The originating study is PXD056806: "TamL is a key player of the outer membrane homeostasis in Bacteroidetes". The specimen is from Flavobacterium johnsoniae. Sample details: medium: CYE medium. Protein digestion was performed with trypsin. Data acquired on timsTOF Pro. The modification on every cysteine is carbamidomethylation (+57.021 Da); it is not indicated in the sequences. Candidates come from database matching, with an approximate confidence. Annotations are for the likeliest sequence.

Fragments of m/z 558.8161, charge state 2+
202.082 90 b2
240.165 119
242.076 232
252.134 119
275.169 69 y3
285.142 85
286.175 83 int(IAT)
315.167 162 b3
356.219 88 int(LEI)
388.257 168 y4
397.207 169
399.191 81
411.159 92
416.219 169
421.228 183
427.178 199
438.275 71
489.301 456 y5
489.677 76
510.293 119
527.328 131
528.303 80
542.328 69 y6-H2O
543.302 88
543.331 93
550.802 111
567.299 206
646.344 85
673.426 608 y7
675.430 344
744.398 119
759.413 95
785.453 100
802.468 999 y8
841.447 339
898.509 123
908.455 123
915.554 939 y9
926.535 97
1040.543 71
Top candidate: SNLEIATIGAK
Reliability: very high
Modified residues: none
Calculated mass: 1115.6186 Da
Explained intensity: 49%
Backbone bonds with an ion: 6 of 10
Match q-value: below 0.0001